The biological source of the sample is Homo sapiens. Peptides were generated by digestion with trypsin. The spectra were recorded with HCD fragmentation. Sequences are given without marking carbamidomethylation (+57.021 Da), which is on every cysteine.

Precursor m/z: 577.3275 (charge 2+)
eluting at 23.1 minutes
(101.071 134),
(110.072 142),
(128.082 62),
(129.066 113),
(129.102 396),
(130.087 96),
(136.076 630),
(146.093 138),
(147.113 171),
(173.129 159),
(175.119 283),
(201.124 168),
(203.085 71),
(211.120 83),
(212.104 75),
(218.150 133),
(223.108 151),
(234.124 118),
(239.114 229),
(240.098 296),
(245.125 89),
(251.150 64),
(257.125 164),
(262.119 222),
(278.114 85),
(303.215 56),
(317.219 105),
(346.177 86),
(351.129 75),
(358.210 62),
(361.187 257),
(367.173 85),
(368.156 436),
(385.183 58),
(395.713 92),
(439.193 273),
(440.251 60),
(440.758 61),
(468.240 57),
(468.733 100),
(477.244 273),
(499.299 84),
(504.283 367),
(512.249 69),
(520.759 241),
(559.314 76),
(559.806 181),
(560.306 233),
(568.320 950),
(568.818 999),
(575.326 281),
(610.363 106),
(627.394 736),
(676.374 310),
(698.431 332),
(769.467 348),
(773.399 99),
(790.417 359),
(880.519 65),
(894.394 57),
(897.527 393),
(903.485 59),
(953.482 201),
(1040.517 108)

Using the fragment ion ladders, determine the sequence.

A neutral mass of 1152.640 Da follows from the precursor at m/z 577.3275 with charge 2+.

y fragments, read from the C-terminus, starting with one water and one proton (19.018):
y1 147.113: +128.095 = K
y2 303.215: +156.102 = R
y? 627.394: +324.179 = a gap that this step does not resolve
y? 698.431: +71.037 = A
y? 769.467: +71.036 = A
y? 897.527: +128.060 = Q
MH+ minus the last y ion: 256.12 = tentatively Q + Q

Here is the b series, read from the N-terminus and starting from a proton (1.007):
b2 257.125: +256.118 = tentatively Q + Q
b3 385.183: +128.058 = Q

Together the steps give <gap 256.118>QAA<gap 324.179>RK, with each open stretch written as its mass.

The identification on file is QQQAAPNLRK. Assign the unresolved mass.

The gap of 256.118 is QQ, calculated 256.117.
The gap of 324.179 is PNL, calculated 324.180.
Calculated mass 1152.636 Da; observed 1152.640 Da.

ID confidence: 99%
Interpreted peaks: {"101.07": "a1", "129.10": "y1-H2O", "130.09": "y1-NH3", "147.11": "y1", "212.10": "int PN", "239.11": "b2-H2O", "240.10": "b2-NH3", "257.13": "b2", "303.22": "y2", "367.17": "b3-H2O", "368.16": "b3-NH3", "385.18": "b3", "439.19": "b4-NH3", "440.76": "y8-NH3++", "568.32": "parent-H2O++", "568.82": "parent-NH3++", "610.36": "y5-NH3", "627.39": "y5", "698.43": "y6", "769.47": "y7", "897.53": "y8"}